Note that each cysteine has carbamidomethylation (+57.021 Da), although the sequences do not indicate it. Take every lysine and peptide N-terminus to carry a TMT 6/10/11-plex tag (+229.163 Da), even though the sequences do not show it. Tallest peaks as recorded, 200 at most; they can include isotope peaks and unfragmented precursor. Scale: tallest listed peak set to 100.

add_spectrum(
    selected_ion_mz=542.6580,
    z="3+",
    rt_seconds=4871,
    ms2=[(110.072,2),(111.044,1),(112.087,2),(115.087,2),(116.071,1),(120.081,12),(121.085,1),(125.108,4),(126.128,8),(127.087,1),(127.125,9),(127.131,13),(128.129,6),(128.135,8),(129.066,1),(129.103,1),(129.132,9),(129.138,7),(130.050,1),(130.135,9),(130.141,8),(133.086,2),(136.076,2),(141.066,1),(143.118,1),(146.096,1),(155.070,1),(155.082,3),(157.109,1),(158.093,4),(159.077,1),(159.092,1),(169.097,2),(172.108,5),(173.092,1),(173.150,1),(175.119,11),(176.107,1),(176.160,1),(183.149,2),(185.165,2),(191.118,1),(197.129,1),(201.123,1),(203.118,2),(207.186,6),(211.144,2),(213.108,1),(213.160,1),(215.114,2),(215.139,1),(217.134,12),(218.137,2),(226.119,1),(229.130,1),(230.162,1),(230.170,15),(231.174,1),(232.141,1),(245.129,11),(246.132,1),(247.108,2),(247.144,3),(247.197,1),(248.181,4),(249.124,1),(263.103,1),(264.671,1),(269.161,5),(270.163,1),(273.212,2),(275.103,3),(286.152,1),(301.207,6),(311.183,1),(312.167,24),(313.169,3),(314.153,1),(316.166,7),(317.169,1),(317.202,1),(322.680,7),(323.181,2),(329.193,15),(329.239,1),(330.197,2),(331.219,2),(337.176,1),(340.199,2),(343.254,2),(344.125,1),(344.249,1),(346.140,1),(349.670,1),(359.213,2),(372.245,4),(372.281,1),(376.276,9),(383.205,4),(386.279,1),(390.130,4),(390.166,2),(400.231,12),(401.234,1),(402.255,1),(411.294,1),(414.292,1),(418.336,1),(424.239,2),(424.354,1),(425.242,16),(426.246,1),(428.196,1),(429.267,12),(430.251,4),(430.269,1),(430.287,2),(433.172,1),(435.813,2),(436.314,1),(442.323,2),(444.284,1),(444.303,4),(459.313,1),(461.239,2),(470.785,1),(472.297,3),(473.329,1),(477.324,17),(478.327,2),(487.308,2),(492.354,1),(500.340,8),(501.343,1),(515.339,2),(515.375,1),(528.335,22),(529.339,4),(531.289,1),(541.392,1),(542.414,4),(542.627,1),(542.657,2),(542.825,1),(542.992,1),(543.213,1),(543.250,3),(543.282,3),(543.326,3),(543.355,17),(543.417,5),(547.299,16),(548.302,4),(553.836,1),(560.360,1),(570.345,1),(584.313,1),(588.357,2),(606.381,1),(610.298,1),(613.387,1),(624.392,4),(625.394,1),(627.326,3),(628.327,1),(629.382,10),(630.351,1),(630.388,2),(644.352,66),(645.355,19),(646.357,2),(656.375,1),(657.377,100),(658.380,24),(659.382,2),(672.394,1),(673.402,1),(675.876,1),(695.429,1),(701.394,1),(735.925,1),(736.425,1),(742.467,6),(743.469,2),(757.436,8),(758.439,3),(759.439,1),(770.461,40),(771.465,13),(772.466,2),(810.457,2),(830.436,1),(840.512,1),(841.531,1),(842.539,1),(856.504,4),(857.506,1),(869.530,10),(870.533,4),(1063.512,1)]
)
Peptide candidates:
- AAGVEIVLPFAPGR: 99%
Calculated mass: 1624.9504 Da | Explained intensity: 74% | Bonds covered: 13 of 13 | Protein match: Catalase-peroxidase (katG, Q31MN3) | Position in protein: 539-552 | Taxon: Synechococcus elongatus
Peaks accounted for: 175.119 [y1 +R]; 232.141 [y2 +G]; 329.193 [y3 +P]; 400.231 [y4 +A]; 547.299 [y5 +F]; 644.352 [y6 +P]; 322.680 [y6++]; 757.436 [y7 +L]; 856.504 [y8 +V]; 301.207 [b1 +A]; 372.245 [b2 +A]; 429.267 [b3 +G]; 528.335 [b4 +V]; 657.377 [b5 +E]; 770.461 [b6 +I]; 869.530 [b7 +V]; 157.109 [y1-H2O]; 158.093 [y1-NH3]; 215.114 [y2-NH3]; 311.183 [y3-H2O]; 312.167 [y3-NH3]; 383.205 [y4-NH3]; 627.326 [y6-NH3]; 273.212 [a1]; 344.249 [a2]; 500.340 [a4]; 629.382 [a5]; 742.467 [a6]; 841.531 [a7]; 542.657 [p+++]; 127.087 [int. PG-CO]; 129.066 [int. AG]; 155.082 [int. PG]; 169.097 [int. AP]; 183.149 [int. LP-CO]; 185.165 [int. IV-CO]; 211.144 [int. LP]; 213.160 [int. IV]; 217.134 [int. PF-CO]; 226.119 [int. APG]; 245.129 [int. PF]; 316.166 [int. PFA]; 112.087 [Imm-R-NH3]; 120.081 [Imm-F]; 230.170 [whole tag]; 126.128 [reporter]; 127.125 [reporter]; 127.131 [reporter]; 128.129 [reporter]; 128.135 [reporter]; 129.132 [reporter]; 129.138 [reporter]; 130.135 [reporter]; 130.141 [reporter]; 121.085 [Imm-F iso1]; 218.137 [int. PF-CO iso1]; 231.174 [whole tag iso1]; 246.132 [int. PF iso1]; 313.169 [y3-NH3 iso1]; 317.169 [int. PFA iso1]; 323.181 [y6++ iso1]; 330.197 [y3 iso1]; 401.234 [y4 iso1]; 430.269 [b3 iso1]; 501.343 [a4 iso1]; 529.339 [b4 iso1]; 542.992 [p+++ iso1]; 548.302 [y5 iso1]; 628.327 [y6-NH3 iso1]; 630.388 [a5 iso1]; 645.355 [y6 iso1]; 646.357 [y6 iso2]; 658.380 [b5 iso1]; 659.382 [b5 iso2]; 743.469 [a6 iso1]; 758.439 [y7 iso1]; 759.439 [y7 iso2]; 771.465 [b6 iso1]; 772.466 [b6 iso2]; 842.539 [a7 iso1]; 857.506 [y8 iso1]; 870.533 [b7 iso1]

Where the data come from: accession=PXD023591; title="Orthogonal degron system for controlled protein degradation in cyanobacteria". The sample was prepared from Synechococcus elongatus PCC 7942 = FACHB-805. Acetone precipitation, TFE-assisted reduction/alkylation, trypsin/LysC digestion, C18 StageTip cleanup, TMT labelling and pooling; nanoLC C18 125-min gradient on Q Exactive HF-X, top-15 HCD DDA. Conditions of this sample: strain: PCC 7942; method: TMT labelling, nanoLC-MS/MS Q Exactive HF-X, HCD DDA; mixed conditions: uninduced, 2 h induced, 4 h induced degron system (3 replicates each). Proteins were proteolysed with trypsin.